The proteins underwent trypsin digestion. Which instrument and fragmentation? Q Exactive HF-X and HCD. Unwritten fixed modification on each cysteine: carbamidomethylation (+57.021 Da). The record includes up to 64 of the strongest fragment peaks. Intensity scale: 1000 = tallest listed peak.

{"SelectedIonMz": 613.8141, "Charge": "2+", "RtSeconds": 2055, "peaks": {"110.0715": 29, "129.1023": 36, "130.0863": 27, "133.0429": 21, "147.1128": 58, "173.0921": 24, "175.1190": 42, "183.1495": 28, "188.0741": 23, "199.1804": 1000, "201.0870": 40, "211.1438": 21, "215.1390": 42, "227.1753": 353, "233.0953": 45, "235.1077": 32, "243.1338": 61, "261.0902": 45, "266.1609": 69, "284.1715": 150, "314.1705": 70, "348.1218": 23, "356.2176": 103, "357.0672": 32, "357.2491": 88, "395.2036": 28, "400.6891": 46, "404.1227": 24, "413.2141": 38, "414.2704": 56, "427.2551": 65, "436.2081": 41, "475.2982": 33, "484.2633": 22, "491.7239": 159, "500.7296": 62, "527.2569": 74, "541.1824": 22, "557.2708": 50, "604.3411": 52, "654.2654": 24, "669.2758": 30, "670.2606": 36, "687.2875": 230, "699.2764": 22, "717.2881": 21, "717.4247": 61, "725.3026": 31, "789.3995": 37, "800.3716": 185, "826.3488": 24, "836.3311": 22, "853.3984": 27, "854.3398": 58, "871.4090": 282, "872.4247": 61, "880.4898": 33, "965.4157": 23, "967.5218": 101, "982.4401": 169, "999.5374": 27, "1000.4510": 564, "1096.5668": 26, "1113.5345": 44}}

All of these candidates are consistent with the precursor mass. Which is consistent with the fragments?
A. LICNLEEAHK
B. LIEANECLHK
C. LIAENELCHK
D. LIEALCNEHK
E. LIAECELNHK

D fits best. Number of matched b and y ions: 8 for A, 13 for B, 10 for C, 16 for D and 10 for E.

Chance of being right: 99%
Annotated peaks: 147.1128 = y1 +K; 284.1715 = y2 +H; 413.2141 = y3 +E; 527.2569 = y4 +N; 687.2875 = y5 +C; 800.3716 = y6 +L; 400.6891 = y6^2; 871.4090 = y7 +A; 436.2081 = y7^2; 1000.4510 = y8 +E; 500.7296 = y8^2; 1113.5345 = y9 +I; 557.2708 = y9^2; 227.1753 = b2 +LI; 356.2176 = b3 +E; 427.2551 = b4 +A; 129.1023 = y1-18; 130.0863 = y1-17; 266.1609 = y2-18; 395.2036 = y3-18; 669.2758 = y5-18; 670.2606 = y5-17; 853.3984 = y7-18; 982.4401 = y8-18; 491.7239 = y8-18^2; 199.1804 = a2; 173.0921 = EA-28 internal; 201.0870 = EA internal; 215.1390 = IE-28 internal; 243.1338 = IE internal; 314.1705 = IEA internal; 404.1227 = CNE internal; 541.1824 = CNEH internal; 110.0715 = immonium H; 133.0429 = immonium C(cam)